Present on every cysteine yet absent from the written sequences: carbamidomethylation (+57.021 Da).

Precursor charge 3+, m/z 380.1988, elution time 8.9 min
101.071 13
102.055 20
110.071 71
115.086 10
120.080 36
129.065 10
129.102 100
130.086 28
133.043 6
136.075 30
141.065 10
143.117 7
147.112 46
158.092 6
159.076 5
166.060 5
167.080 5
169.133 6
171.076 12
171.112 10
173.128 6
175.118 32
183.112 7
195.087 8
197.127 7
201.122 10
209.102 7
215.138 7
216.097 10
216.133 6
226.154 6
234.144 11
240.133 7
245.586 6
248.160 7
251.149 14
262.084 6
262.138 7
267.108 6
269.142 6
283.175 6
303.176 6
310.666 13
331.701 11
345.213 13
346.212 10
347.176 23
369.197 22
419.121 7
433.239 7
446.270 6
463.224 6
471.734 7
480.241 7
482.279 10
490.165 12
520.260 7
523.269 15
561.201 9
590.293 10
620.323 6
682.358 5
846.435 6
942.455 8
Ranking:
1. VPNENTHLSK (70%)
2. another sequence or form (30%)
Marked peaks:
ion	m/z
immonium E	102.055
immonium H	110.071
y1-18	129.102
y1-17	130.086
y1	147.112
a2	169.133
b2	197.127
y2-18	216.133
y2	234.144
a3	283.175
y9^3	347.176
y8-17^2	463.224
y8^2	471.734
y9^2	520.260
y8	942.455

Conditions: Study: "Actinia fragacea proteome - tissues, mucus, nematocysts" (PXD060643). The sample was taken from Actinia fragacea. Sample conditions: extract: SDT buffer protein extract, trypsin digest. The peptides result from digestion with trypsin. Spectra were recorded on Q Exactive HF using HCD fragmentation.